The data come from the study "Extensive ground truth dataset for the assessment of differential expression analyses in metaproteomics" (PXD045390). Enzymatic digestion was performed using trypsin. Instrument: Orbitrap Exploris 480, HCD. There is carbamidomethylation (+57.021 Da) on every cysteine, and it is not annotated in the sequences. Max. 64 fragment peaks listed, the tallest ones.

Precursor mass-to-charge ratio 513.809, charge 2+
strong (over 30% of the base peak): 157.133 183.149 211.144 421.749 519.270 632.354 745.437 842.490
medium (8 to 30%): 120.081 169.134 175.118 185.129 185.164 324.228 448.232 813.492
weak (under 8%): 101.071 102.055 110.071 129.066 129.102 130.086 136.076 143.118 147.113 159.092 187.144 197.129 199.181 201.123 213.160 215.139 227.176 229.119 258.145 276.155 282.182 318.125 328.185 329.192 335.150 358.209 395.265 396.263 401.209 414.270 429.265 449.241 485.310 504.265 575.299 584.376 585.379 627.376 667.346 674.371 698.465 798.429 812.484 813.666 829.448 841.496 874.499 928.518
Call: AIPLLAICR, 99%
Chemical formula: C46H83N13O11S | Calculated mass: 1025.6056 Da | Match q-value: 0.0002 | Measured neutral mass: 1025.603 Da
Peak labels:
mz,ion
157.133,a2
175.118,y1
183.149,int(IP-CO)
185.129,b2
199.181,int(LL-CO)
211.144,int(IP)
227.176,int(LL)
282.182,b3
318.125,y2-NH3
324.228,int(IPL)
335.150,y2
395.265,b4
421.749,y7 2+
448.232,y3
519.270,y4
632.354,y5
745.437,y6
842.490,y7
Another precursor seems to contribute: VIDLVAPLGK/2 at m/z 512.82, with y1 147.113, b2 213.160, b3 328.185, y4 414.270, y5 485.310, y6 584.376, y8 812.484